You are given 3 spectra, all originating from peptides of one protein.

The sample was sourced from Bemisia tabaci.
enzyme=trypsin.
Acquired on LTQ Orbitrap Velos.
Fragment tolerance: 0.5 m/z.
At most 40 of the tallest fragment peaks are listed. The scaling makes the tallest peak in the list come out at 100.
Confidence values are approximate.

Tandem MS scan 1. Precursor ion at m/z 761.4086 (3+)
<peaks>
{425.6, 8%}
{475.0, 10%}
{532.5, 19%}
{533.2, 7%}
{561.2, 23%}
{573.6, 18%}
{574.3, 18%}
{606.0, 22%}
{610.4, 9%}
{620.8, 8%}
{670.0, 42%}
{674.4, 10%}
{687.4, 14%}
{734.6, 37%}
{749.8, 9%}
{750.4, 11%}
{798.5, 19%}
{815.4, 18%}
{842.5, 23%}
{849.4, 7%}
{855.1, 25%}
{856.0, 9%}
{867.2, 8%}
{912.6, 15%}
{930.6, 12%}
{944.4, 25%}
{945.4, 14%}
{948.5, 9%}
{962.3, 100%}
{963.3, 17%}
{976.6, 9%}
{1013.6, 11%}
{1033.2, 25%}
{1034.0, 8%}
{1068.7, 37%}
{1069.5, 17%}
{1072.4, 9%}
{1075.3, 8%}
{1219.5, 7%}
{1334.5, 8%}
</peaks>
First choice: KKHQEVVVDFQEQLDQLAK - 99%
Ion assignments: 670.0 (b11^2+), 734.6 (b12^2+), 1068.7 (b18^2+), 855.1 (b14^2+), 944.4 (y8), 1033.2 (b17^2+), 606.0 (b10^2+), 532.5 (b9^2+), 798.5 (b13^2+), 574.3 (y5), 815.4 (y7), 912.6 (b15^2+), 687.4 (y6), 945.4 (y8 iso1), 930.6 (b8-18), 1013.6 (y17^2+), 750.4 (b6), 475.0 (b8^2+), 948.5 (b8), 610.4 (y10^2+), 976.6 (b16^2+), 425.6 (b7^2+), 1334.5 (y11), 1219.5 (y10), 849.4 (b7)

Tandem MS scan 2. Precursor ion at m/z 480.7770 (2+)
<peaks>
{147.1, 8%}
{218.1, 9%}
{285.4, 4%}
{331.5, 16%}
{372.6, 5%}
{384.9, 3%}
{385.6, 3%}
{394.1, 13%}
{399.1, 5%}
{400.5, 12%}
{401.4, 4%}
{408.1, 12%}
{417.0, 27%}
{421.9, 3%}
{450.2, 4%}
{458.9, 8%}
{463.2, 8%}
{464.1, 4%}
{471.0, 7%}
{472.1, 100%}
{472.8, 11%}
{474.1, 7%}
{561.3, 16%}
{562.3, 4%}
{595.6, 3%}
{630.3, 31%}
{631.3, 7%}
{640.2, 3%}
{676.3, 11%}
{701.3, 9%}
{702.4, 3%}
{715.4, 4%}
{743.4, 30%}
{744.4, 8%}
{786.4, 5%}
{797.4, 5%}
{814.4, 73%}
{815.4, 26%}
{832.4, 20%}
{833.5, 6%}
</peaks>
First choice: KRDTELAK - 99%
Ion assignments: 472.1 (precursor-18^2+), 814.4 (b7), 630.3 (b5), 743.4 (b6), 417.0 (y7^2+), 832.4 (y7), 561.3 (y5), 676.3 (y6), 218.1 (y2), 744.4 (b6 iso1), 147.1 (y1), 631.3 (b5 iso1), 833.5 (y7 iso1), 797.4 (b7-17), 786.4 (a7), 715.4 (a6), 562.3 (y5 iso1)

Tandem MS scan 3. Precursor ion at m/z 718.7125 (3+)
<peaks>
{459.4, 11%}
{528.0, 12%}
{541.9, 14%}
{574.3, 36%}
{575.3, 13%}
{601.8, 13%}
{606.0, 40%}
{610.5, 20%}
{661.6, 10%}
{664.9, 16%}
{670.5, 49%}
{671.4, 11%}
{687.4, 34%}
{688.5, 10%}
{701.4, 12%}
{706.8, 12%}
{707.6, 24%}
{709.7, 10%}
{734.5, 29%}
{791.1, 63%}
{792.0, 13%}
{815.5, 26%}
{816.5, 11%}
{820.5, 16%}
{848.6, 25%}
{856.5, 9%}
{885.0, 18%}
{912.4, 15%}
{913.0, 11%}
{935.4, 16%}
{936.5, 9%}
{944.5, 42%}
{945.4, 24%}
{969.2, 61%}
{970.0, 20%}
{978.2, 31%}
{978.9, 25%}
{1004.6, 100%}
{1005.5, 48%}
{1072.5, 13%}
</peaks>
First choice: KHQEVVVDFQEQLDQLAK - 99%
Ion assignments: 1004.6 (b17^2+), 791.1 (b13^2+), 969.2 (b16^2+), 670.5 (b11^2+), 944.5 (y8), 606.0 (b10^2+), 574.3 (y5), 687.4 (y6), 734.5 (b12^2+), 815.5 (y7), 848.6 (b14^2+), 945.4 (y8 iso1), 610.5 (y10^2+), 820.5 (b7), 935.4 (b8), 912.4 (b15^2+), 541.9 (b9^2+), 1072.5 (y9), 575.3 (y5 iso1), 688.5 (y6 iso1), 936.5 (b8 iso1)

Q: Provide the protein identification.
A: Uncharacterized protein (BEMITA_LOCUS10625, A0A9P0AG13).

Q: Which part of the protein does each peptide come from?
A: KRDTELAK (61-68), KKHQEVVVDFQEQLDQLAK (89-107), KHQEVVVDFQEQLDQLAK (90-107).

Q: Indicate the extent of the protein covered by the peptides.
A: Sequence coverage is 14% (27 of 200 residues).